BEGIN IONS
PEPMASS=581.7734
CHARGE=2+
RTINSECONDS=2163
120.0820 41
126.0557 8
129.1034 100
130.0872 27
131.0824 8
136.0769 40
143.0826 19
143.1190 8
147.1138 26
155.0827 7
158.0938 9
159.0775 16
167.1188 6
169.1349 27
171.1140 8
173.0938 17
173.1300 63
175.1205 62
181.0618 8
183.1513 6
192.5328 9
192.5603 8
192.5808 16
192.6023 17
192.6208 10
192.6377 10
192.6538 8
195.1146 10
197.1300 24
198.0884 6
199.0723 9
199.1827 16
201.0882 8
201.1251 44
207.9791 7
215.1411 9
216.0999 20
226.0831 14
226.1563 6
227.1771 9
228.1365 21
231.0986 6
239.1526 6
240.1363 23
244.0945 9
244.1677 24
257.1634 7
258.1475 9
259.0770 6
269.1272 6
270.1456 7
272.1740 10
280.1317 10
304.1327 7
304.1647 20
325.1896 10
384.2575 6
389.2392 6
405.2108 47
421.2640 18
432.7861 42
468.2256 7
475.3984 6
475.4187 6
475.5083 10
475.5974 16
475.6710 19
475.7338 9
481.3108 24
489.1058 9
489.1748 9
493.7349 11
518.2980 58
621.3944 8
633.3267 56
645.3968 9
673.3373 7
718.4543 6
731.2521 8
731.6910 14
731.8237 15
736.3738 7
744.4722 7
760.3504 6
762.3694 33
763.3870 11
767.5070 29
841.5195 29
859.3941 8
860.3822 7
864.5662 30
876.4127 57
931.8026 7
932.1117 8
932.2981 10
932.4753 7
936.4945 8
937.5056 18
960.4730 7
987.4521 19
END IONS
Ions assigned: 175.1205 -> y1, 304.1647 -> y2, 405.2108 -> y3, 518.2980 -> y4, 633.3267 -> y5, 762.3694 -> y6, 876.4127 -> y7, 159.0775 -> b2, 859.3941 -> b8, 158.0938 -> y1-NH3, 987.4521 -> y8-NH3, 493.7349 -> y8-H2O²⁺, 269.1272 -> b3-H2O, 131.0824 -> a2
Likeliest peptide: ASQNEDLTER
Reliability: confident
PTMs: none
Molecular formula: C45H75N15O21
Theoretical neutral mass: 1161.5262 Da
Precursor mass error: +5.2 ppm
Intensity explained: 24%
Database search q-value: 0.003
Cleavage: one end was not made by the enzyme
Residues the ladder does not order: A1-S2

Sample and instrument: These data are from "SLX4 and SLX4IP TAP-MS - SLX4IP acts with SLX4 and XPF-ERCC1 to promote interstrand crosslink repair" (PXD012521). Derived from Homo sapiens. Sample details: strain: HEK293T; material: cells; genotype: stable expression of C-terminal SFB-tagged SLX4IP; treatment: mitomycin C; dose: 100 ng/ml; time: 24 h; extract: tandem affinity purification (streptavidin and S-protein beads). Digestion: trypsin. Precursors were fragmented using HCD; instrument: Q Exactive.